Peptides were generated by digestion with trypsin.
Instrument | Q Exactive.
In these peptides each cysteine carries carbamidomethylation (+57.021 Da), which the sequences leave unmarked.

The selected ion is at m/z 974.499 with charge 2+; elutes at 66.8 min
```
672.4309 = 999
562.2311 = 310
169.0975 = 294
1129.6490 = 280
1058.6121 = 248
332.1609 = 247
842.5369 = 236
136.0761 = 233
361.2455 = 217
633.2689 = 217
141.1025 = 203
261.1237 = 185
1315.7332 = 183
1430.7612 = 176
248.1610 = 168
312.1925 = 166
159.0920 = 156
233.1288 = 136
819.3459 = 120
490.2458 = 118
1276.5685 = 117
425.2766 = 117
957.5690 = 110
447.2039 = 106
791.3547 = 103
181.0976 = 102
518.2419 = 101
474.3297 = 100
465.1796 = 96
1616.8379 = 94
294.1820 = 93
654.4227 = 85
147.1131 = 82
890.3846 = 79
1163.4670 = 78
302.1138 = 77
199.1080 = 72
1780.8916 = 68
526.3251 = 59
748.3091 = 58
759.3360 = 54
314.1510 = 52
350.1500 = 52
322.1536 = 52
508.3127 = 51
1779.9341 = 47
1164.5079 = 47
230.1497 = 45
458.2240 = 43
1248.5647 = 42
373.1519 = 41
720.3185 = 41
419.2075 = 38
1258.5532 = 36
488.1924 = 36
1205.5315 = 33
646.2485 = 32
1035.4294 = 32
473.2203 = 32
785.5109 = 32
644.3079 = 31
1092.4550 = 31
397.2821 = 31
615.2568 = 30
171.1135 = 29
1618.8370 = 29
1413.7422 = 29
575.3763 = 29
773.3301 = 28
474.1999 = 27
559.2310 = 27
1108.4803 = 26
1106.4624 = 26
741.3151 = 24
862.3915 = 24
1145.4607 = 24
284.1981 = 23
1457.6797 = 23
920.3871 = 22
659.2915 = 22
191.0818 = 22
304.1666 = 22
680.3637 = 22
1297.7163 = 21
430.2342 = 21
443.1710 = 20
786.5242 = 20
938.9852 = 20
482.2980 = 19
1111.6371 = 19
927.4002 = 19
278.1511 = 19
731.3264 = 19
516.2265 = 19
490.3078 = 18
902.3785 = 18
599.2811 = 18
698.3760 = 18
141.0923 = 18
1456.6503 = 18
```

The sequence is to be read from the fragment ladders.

The precursor ion (m/z 974.499, charge 2+) has a neutral mass of 1946.983 Da.

y-ion ladder, read starting at the C-terminus, from H2O plus a proton (19.018):
y1 147.1131: +128.0953 = K
y2 248.1610: +101.0479 = T
y3 361.2455: +113.0845 = L/I
y4 474.3297: +113.0842 = L/I
y5 575.3763: +101.0466 = T
y6 672.4309: +97.0546 = P
y7 785.5109: +113.0800 = L/I
y8 842.5369: +57.0260 = G
y9 957.5690: +115.0321 = D
y10 1058.6121: +101.0431 = T
y11 1129.6490: +71.0369 = A
y12 1315.7332: +186.0842 = W
y13 1430.7612: +115.0280 = D
y14 1616.8379: +186.0767 = W
End of the y ladder to MH+: 331.15 = unidentified residues

With a proton (1.007) as the starting point, the b ladder from the N-terminus reads:
b2 169.0975: +168.0902 = a mass that would fit A + P
b3 332.1609: +163.0634 = Y
b4 518.2419: +186.0810 = W
b5 633.2689: +115.0270 = D
b6 819.3459: +186.0770 = W
b7 890.3846: +71.0387 = A
b9 1106.4624: +216.0778 = a mass that would fit D + T, or E + S
b11 1276.5685: +170.1061 = a mass that would fit A + V, or G + L/I

Combined: [gap 168.0902]YWDWATDGLPTLLTK. These steps give only the mass of each gap. I and L are not distinguished.

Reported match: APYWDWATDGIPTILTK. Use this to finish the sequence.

168.0902 = AP (calculated 168.090)
The peptide's calculated mass is 1946.978 Da.

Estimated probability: 0.99
Identified fragments:
* 136.0761 = imm. Y
* 141.1025 = a2
* 147.1131 = y1
* 159.0920 = imm. W
* 169.0975 = b2
* 171.1135 = int. GI
* 181.0976 = int. PT-H2O
* 199.1080 = int. PT
* 230.1497 = y2-H2O
* 233.1288 = int. PY-CO
* 248.1610 = y2
* 261.1237 = int. PY
* 294.1820 = int. IPT-H2O
* 302.1138 = int. WD
* 304.1666 = a3
* 312.1925 = int. IPT
* 314.1510 = b3-H2O
* 322.1536 = int. YW-CO
* 332.1609 = b3
* 350.1500 = int. YW
* 361.2455 = y3
* 373.1519 = int. DWA
* 425.2766 = int. IPTI
* 447.2039 = int. PYW
* 465.1796 = int. YWD
* 474.1999 = int. DWAT
* 474.3297 = y4
* 488.1924 = int. WDW
* 490.2458 = a4
* 518.2419 = b4
* 526.3251 = int. PTILT
* 559.2310 = int. WDWA
* 562.2311 = int. PYWD
* 575.3763 = y5
* 615.2568 = b5-H2O
* 633.2689 = b5
* 654.4227 = y6-H2O
* 672.4309 = y6
* 748.3091 = int. PYWDW
* 785.5109 = y7
* 791.3547 = a6
* 819.3459 = b6
* 842.5369 = y8
* 862.3915 = a7
* 890.3846 = b7
* 938.9852 = y16(2+)
* 957.5690 = y9
* 1058.6121 = y10
* 1106.4624 = b9
* 1111.6371 = y11-H2O
* 1129.6490 = y11
* 1248.5647 = a11
* 1258.5532 = b11-H2O
* 1276.5685 = b11
* 1297.7163 = y12-H2O
* 1315.7332 = y12
* 1413.7422 = y13-NH3
* 1430.7612 = y13
* 1456.6503 = b13-H2O
* 1616.8379 = y14